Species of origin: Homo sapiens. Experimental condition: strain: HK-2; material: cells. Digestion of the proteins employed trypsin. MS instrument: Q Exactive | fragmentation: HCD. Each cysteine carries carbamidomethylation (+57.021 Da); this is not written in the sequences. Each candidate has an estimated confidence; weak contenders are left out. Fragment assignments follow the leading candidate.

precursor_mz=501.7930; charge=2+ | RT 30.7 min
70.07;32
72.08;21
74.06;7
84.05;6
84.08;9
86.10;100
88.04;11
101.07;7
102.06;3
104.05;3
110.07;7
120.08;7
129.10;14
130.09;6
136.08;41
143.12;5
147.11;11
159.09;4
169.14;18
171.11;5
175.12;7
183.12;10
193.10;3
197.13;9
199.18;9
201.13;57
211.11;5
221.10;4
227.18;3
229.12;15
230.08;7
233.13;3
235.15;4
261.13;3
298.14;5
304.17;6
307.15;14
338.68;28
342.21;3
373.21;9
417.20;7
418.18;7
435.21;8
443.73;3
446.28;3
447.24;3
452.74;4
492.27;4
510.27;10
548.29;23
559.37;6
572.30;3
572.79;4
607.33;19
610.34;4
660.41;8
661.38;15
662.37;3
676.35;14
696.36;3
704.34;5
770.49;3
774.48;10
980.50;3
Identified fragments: 86.10 (immonium L/I), 201.13 (a2), 548.29 (y4), 72.08 (immonium V), 661.38 (y5), 229.12 (b2), 129.10 (y1-H2O), 307.15 (y2), 147.11 (y1), 84.08 (immonium K-NH3), 199.18 (int. II-CO), 435.21 (y3), 418.18 (y3-NH3), 417.20 (y3-H2O), 101.07 (immonium Q), 130.09 (y1-NH3), 84.05 (immonium E-H2O), 211.11 (b2-H2O), 102.06 (a1), 227.18 (int. II), 342.21 (b3)
Call: EVIILQCK, 99%
PTMs: only the fixed ones | Theoretical neutral mass: 1001.5580 Da | Backbone bonds with an ion: 6 of 7 | Measured neutral mass: 1001.571 Da | Cleavage: one end was not made by the enzyme | Order not fixed by the main ion series: E1-V2